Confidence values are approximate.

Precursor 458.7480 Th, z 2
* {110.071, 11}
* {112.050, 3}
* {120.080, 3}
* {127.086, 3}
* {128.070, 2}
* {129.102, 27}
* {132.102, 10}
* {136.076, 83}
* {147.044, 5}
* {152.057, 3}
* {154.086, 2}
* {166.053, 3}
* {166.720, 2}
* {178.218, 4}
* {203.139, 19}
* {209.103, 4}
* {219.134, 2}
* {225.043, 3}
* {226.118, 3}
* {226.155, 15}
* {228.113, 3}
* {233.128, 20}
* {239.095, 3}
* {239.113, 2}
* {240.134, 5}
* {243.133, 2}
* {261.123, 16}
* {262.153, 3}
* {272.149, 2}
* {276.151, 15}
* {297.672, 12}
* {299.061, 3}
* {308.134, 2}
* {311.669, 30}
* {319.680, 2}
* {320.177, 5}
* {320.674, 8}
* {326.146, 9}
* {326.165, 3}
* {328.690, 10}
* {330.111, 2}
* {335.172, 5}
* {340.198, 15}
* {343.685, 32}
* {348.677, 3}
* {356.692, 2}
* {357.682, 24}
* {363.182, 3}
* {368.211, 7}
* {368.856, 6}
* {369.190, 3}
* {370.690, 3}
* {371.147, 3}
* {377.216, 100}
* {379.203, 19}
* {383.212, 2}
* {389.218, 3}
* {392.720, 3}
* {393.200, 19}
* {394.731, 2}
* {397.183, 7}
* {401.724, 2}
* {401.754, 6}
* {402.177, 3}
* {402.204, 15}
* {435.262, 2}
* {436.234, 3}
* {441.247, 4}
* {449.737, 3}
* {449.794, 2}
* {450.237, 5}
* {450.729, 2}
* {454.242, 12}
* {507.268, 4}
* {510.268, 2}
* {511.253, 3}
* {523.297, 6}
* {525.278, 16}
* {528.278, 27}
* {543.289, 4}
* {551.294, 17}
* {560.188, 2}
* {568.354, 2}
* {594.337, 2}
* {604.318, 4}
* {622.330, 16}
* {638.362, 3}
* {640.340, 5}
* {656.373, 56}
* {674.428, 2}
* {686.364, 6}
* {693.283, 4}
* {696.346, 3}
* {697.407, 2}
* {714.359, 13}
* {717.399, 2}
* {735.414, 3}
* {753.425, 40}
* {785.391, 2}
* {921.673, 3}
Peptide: YPKSTHAL (firm)
Mods: none
Formula: C42H65N11O12
Mass error: +0.0 ppm
Bond coverage: 7 of 7
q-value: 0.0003
From protein: Acylamino-acid-releasing enzyme (APEH, P13798)
Location: 702-709
Protein's organism: Homo sapiens
Precursor neutral mass: 915.481 Da
Order not fixed by the main ion series: none
Fragment matches:
110.07: imm(H)
132.10: y1
136.08: imm(Y)
203.14: y2
209.10: int(HA)
226.16: int(PK)
233.13: a2
239.11: int(TH)
261.12: b2
308.13: int(STH-18)
320.18: y6-17^2
326.15: int(STH)
328.69: y6^2
340.20: y3
348.68: b6-18^2
357.68: b6^2
368.21: y7-18^2
377.22: y7^2
389.22: b3
393.20: b7^2
397.18: int(STHA)
441.25: y4
450.24: precursor-17^2
454.24: int(KSTH)
510.27: y5-18
528.28: y5
551.29: int(PKSTH)
622.33: int(PKSTHA)
638.36: y6-18
656.37: y6
686.36: a6
696.35: b6-18
714.36: b6
735.41: y7-18
753.43: y7
785.39: b7

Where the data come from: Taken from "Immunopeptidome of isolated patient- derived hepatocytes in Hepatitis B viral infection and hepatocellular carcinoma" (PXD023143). The sample analysed here came from Homo sapiens. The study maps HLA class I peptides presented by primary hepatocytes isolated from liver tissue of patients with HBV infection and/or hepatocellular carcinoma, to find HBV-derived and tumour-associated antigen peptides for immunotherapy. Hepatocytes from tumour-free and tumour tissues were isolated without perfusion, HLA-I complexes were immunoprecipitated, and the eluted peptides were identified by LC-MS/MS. Experimental condition: extract: HLA-I bound peptides (immunoprecipitation). A protease was not used on the sample before the peptides were measured. Run on Orbitrap Fusion Lumos, fragmented with HCD.